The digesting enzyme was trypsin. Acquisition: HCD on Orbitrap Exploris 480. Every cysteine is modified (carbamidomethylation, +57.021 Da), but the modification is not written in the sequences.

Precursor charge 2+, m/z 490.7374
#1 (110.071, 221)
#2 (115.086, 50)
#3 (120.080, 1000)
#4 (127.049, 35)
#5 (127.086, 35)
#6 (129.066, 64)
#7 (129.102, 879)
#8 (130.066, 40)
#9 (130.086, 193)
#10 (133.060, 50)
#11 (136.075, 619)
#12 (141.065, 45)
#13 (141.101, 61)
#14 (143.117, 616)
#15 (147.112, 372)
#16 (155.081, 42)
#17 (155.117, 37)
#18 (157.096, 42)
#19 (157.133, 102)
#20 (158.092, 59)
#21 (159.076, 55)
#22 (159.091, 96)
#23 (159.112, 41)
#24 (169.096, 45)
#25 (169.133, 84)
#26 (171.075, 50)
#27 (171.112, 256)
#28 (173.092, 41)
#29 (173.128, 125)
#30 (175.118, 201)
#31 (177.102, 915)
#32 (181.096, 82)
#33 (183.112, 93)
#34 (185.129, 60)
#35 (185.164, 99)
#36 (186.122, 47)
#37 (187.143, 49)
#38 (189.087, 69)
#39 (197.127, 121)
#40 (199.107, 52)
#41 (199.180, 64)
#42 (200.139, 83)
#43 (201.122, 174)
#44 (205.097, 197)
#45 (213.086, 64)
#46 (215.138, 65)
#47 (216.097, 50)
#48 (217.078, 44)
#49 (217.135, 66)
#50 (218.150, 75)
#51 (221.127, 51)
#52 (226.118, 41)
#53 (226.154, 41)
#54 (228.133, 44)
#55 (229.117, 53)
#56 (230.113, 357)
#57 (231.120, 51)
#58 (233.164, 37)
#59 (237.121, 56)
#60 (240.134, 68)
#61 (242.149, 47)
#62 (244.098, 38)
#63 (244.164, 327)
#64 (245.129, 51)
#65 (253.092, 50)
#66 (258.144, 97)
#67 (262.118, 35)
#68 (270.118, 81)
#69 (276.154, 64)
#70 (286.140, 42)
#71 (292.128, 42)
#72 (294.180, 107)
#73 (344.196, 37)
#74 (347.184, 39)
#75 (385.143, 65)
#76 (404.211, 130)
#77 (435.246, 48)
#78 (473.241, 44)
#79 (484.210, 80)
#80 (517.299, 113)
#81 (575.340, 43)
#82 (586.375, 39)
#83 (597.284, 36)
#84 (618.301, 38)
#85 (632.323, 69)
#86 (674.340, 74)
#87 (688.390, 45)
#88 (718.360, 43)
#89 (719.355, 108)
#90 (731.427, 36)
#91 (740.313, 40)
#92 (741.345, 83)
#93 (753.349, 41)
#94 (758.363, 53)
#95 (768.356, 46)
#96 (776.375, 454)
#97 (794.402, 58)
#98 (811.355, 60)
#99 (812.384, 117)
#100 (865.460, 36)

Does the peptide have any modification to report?
No, there is none to report.

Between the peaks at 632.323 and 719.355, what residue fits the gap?
The match is serine (S): gap 87.032, residue mass 87.032.

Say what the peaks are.
y1 +K (147.112); y2 +E (276.154); y4 +GA (404.211); y5 +L (517.299); y6 +D (632.323); y7 +S (719.355); y8 +G (776.375); b2 +GF (205.097); b3 +G (262.118); y1-H2O (129.102); y1-NH3 (130.086); y2-H2O (258.144); y8-H2O (758.363); a2 (177.102); internal LGA (242.149); internal DLG (286.140); internal FGS (292.128); immonium F (120.080)

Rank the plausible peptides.
- GFGSDLGAEK (confident, 99%)

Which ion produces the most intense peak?
Assignment for m/z 120.080: immonium F, i.e. the immonium ion of phenylalanine.

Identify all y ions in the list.
y1, y2, y4, y5, y6, y7 and y8.

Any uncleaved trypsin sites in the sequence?
No missed cleavages.

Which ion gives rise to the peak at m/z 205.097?
The peak at m/z 205.097 comes from b2, that is, the first 2 residues (GF), charge 1+.